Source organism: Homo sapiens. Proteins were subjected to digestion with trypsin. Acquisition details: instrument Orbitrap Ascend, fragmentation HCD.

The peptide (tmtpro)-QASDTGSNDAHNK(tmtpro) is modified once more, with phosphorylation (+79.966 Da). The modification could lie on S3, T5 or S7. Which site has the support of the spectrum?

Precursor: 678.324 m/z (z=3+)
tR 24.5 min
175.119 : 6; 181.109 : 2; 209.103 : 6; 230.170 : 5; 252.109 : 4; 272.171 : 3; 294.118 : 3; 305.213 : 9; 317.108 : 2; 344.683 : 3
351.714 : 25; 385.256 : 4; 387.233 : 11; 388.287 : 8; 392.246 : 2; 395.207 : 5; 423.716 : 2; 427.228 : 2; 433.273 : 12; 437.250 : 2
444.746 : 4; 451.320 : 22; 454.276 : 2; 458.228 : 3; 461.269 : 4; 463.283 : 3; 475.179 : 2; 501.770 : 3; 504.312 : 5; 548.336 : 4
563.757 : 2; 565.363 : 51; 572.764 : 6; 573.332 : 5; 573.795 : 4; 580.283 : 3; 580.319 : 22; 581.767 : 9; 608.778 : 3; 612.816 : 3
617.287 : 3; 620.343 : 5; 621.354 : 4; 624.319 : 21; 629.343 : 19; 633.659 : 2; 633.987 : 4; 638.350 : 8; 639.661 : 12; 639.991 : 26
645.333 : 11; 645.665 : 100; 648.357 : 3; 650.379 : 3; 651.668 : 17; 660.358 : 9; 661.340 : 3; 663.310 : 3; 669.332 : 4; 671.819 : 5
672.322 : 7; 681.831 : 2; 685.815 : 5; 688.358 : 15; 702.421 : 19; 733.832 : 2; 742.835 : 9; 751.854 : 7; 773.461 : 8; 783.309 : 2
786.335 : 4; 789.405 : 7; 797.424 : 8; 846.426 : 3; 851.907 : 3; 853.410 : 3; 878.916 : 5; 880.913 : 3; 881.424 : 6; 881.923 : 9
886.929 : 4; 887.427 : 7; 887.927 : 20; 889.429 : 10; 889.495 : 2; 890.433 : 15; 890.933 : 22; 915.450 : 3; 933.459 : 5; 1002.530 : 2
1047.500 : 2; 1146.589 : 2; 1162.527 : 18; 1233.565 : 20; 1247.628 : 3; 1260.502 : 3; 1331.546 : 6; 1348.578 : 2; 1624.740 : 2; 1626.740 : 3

The peptide is (tmtpro)-QAS(ph)DTGSNDAHNK(tmtpro), with the modification on S3. The ion evidence from y9++ at 624.319, b4+ at 786.335 and y9+ at 1247.628 matches a modified S3 and not a modification on T5. y8++ at 573.795, y9++ at 624.319 and b4+ at 786.335 can be explained by S3 but not by S7.

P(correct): 0.99
Fragment matches:
451.32: y1+
565.36: y2+
702.42: y3+
351.71: y3++
773.46: y4+
387.23: y4++
444.75: y5++
1002.53: y6+
501.77: y6++
1146.59: y8+
573.80: y8++
1247.63: y9+
624.32: y9++
681.83: y10++
433.27: b1+
504.31: b2+
786.34: b4+
1260.50: b9+
1331.55: b10+
548.34: y2-NH3+
751.85: y12-H3PO4++
573.33: b3-H3PO4+
688.36: b4-H3PO4+
789.41: b5-H3PO4+
846.43: b6-H3PO4+
933.46: b7-H3PO4+
1047.50: b8-H3PO4+
1162.53: b9-H3PO4+
1233.57: b10-H3PO4+
685.82: b11-H3PO4++
742.84: b12-H3PO4++
783.31: b12-NH3++
645.67: p-H3PO4+++
672.32: p-H2O+++
181.11: AH-CO internal
209.10: AH internal
252.11: HN internal
317.11: SND internal
305.21: cleaved tag